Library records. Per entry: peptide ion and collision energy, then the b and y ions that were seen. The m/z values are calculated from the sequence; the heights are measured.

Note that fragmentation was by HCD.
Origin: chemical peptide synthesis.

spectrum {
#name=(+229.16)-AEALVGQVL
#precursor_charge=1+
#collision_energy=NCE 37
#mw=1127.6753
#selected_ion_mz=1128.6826
mass	RA %	assignment
231.170	1	y2
301.207	17	b1
430.250	58	b2
501.287	100	b3
614.371	79	b4
713.440	21	b5
770.461	13	b6
898.520	10	b7
997.588	1	b8
}

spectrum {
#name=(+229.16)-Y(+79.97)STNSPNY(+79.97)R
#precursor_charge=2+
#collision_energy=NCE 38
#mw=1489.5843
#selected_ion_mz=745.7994
mass	RA %	assignment
175.119	100	y1
418.149	33	y2
473.200	37	b1
560.232	28	b2
629.244	70	y4
661.280	29	b3
716.276	42	y5
775.323	45	b4
830.319	17	y6
862.355	47	b5
}

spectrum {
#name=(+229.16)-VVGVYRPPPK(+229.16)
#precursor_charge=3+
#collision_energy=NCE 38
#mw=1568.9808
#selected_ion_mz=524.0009
mass	RA %	assignment
237.168	4	y2^2+
285.694	30	y3^2+
329.239	30	b1
334.221	33	y4^2+
376.276	29	y1
412.271	4	y5^2+
428.307	14	b2
452.284	100	b6^2+
473.328	52	y2
485.328	23	b3
493.803	3	y6^2+
500.811	4	b7^2+
543.337	2	y7^2+
549.337	1	b8^2+
570.381	51	y3
571.848	12	y8^2+
584.397	48	b4
597.863	2	b9^2+
621.382	35	y9^2+
667.434	74	y4
747.460	17	b5
903.561	3	b6
1142.688	1	y8
1241.757	2	y9
}

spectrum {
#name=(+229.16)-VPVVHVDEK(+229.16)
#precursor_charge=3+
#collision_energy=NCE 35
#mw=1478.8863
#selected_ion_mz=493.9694
mass	RA %	assignment
329.239	42	b1
376.276	19	y1
381.247	47	b5^2+
426.291	4	b2
428.740	29	y5^2+
430.781	6	b6^2+
478.274	2	y6^2+
505.318	36	y2
525.360	45	b3
552.816	2	b8^2+
576.335	8	y8^2+
620.345	79	y3
624.428	100	b4
719.414	48	y4
761.487	3	b5
856.473	6	y5
}

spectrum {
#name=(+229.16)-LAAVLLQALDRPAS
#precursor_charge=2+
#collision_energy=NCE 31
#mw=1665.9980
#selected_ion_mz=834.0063
mass	RA %	assignment
274.140	26	y3
343.254	59	b1
414.291	40	b2
430.241	76	y4
485.328	40	b3
545.268	9	y5
584.397	53	b4
658.352	7	y6
697.440	100	b11^2+
729.389	15	y7
781.485	33	b13^2+
810.565	28	b6
857.448	20	y8
938.624	15	b7
970.532	22	y9
1009.661	11	b8
1083.616	25	y10
1122.745	5	b9
1182.684	13	y11
1237.772	15	b10
1253.721	14	y12
1324.758	20	y13
}

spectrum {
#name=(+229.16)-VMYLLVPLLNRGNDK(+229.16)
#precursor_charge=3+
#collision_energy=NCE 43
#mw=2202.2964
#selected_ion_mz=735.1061
mass	RA %	assignment
329.239	100	b1
376.276	96	y1
409.738	4	y5^2+
460.279	70	b2
466.759	3	y6^2+
491.303	8	y2
523.301	4	y7^2+
605.346	8	y3
623.342	75	b3
628.370	39	y9^2+
662.367	31	y4
677.904	11	y10^2+
734.446	11	y11^2+
736.427	88	b4
771.476	1	b11^2+
790.988	11	y12^2+
818.468	2	y5
849.511	60	b5
872.520	7	y13^2+
914.521	8	b14^2+
932.511	5	y6
938.040	9	y14^2+
948.579	27	b6
1045.595	2	y7
1255.732	32	y9
1354.800	5	y10
1467.885	4	y11
1580.969	2	y12
}

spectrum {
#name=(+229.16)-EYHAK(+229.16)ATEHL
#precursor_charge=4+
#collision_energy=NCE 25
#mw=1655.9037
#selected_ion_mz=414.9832
mass	RA %	assignment
132.102	23	y1
269.161	17	y2
330.171	53	b3^2+
359.213	41	b1
363.215	33	b5^3+
420.576	16	b7^3+
433.573	23	y9^3+
463.591	97	b8^3+
464.277	73	y6^2+
499.795	100	y7^2+
509.277	90	b9^3+
522.276	31	b2
568.325	13	y8^2+
694.882	61	b8^2+
}

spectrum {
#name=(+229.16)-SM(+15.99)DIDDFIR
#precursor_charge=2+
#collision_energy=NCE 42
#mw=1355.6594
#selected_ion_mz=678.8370
mass	RA %	assignment
175.119	95	y1
288.203	15	y2
317.202	58	b1
435.271	100	y3
464.238	3	b2
550.298	72	y4
579.265	12	b3
665.325	7	y5
692.349	2	b4
778.409	41	y6
807.376	3	b5
893.436	11	y7
922.403	10	b6
1069.471	2	b7
}